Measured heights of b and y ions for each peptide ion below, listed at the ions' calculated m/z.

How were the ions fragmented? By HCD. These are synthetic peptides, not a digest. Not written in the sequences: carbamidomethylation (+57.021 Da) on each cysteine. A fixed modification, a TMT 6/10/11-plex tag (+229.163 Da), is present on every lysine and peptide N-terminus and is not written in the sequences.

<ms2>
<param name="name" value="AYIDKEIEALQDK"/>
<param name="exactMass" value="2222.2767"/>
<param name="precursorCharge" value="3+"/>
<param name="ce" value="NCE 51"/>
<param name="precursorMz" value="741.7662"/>
<masses>301.21 376.28 464.27 491.30 525.32 577.35 589.84 619.36 646.39 692.38 710.91 803.48 932.53 1049.64 1178.68</masses>
<heights>100.0 56.0 64.0 12.0 4.0 15.0 14.0 8.0 4.0 47.0 5.0 3.0 2.0 1.0 2.0</heights>
<label>"b1" "y1" "b2" "y2" "b5++" "b3" "b6++" "y3" "b7++" "b4" "b8++" "y5" "y6" "b5" "b6"</label>
</ms2>

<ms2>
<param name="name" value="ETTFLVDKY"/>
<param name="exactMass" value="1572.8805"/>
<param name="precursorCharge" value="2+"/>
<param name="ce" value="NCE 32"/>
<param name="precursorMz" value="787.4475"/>
<masses>359.21 460.26 539.34 561.31 654.37 696.91 708.38 753.43 821.46 866.52 920.53 1013.59 1035.56 1114.63 1215.68</masses>
<heights>33.0 16.0 100.0 22.0 27.0 26.0 33.0 25.0 41.0 20.0 27.0 14.0 65.0 11.0 19.0</heights>
<label>"b1" "b2" "y2" "b3" "y3" "b8++" "b4" "y4" "b5" "y5" "b6" "y6" "b7" "y7" "y8"</label>
</ms2>

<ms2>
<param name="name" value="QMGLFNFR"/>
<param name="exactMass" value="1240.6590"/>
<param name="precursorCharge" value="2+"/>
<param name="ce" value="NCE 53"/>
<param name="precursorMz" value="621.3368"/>
<masses>175.12 322.19 358.23 436.23 489.27 546.29 583.30 659.37 696.38 753.40 806.44 884.44</masses>
<heights>68.0 15.0 100.0 5.0 38.0 85.0 3.0 19.0 1.0 2.0 1.0 1.0</heights>
<label>"y1" "y2" "b1" "y3" "b2" "b3" "y4" "b4" "y5" "y6" "b5" "y7"</label>
</ms2>

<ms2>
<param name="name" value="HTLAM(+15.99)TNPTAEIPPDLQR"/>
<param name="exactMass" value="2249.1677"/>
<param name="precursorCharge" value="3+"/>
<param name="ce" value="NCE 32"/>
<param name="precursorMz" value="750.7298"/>
<masses>175.12 291.18 314.67 326.70 363.20 367.23 400.22 416.26 450.74 468.28 507.77 531.29 581.36 606.82 618.83 628.34 642.33 652.40 706.86 725.39 799.43 838.48 900.48 967.52 1014.52 1038.56 1139.61 1236.66</masses>
<heights>9.8 2.0 2.0 7.8 17.7 3.9 11.8 13.7 2.0 3.9 21.6 5.9 7.8 7.8 2.0 9.8 3.9 13.7 13.7 100.0 7.8 11.8 3.9 9.8 23.5 11.8 3.9 9.8</heights>
<label>"y1" "b3++" "y5++" "b4++" "y6++" "b1" "b5++" "y3" "b6++" "b2" "b7++" "y4" "b3" "b9++" "y11++" "y5" "b10++" "b4" "b11++" "y6" "b5" "y7" "b6" "y8" "b7" "y9" "y10" "y11"</label>
</ms2>

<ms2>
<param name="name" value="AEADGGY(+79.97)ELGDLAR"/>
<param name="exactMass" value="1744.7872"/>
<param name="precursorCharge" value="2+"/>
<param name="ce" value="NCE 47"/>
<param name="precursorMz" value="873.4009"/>
<masses>175.12 246.16 301.21 359.24 430.25 474.27 501.29 531.29 616.31 644.37 673.34 730.36 773.42 973.39 1102.43 1130.49</masses>
<heights>100.0 18.0 48.0 93.0 50.0 7.0 13.0 9.0 40.0 11.0 11.0 31.0 2.0 7.0 5.0 7.0</heights>
<label>"y1" "y2" "b1" "y3" "b2" "y4" "b3" "y5" "b4" "y6" "b5" "b6" "y7" "b7" "b8" "y10"</label>
</ms2>

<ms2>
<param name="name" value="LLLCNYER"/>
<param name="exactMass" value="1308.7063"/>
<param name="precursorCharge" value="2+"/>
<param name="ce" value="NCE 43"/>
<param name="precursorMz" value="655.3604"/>
<masses>175.12 304.16 343.25 456.34 467.22 569.42 581.27 729.45 741.30 843.50 854.38 967.47 1006.56</masses>
<heights>100.0 9.0 82.0 87.0 9.0 58.0 9.0 21.0 9.0 22.0 11.0 16.0 2.0</heights>
<label>"y1" "y2" "b1" "b2" "y3" "b3" "y4" "b4" "y5" "b5" "y6" "y7" "b6"</label>
</ms2>

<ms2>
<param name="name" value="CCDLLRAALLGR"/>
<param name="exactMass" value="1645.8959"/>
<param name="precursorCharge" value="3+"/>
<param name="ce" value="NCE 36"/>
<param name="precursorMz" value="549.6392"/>
<masses>175.12 232.14 345.22 378.75 390.20 435.29 458.31 491.83 524.27 529.35 559.79 595.30 600.38 629.36 651.85 665.26 708.39 736.90 778.34 891.43 1189.60</masses>
<heights>20.0 5.0 7.0 4.0 6.0 3.0 9.0 98.0 11.0 19.0 4.0 27.0 38.0 9.0 40.0 100.0 21.0 29.0 35.0 9.0 1.0</heights>
<label>"y1" "y2" "y3" "y7++" "b1" "y8++" "y4" "y9++" "b6++" "y5" "b7++" "b8++" "y6" "y11++" "b9++" "b3" "b10++" "b11++" "b4" "b5" "b8"</label>
</ms2>

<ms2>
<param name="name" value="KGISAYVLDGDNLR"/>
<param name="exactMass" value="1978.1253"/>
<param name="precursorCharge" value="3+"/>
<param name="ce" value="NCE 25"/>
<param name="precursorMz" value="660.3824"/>
<masses>175.12 288.20 294.22 322.73 379.27 402.25 422.79 451.24 458.31 539.84 574.29 589.37 645.91 689.32 703.43 731.94 757.53 789.45 802.41 846.47 901.47 903.01 1064.54 1135.57 1222.61</masses>
<heights>12.0 2.0 5.0 4.0 28.0 47.0 14.0 1.0 24.0 47.0 61.0 68.0 31.0 18.0 100.0 3.0 1.0 38.0 17.0 8.0 7.0 6.0 4.0 2.0 3.0</heights>
<label>"y1" "y2" "b1++" "b2++" "b3++" "y3" "b4++" "y8++" "b5++" "b6++" "y5" "b7++" "b8++" "y6" "b9++" "b10++" "b3" "b11++" "y7" "b12++" "y8" "b13++" "y9" "y10" "y11"</label>
</ms2>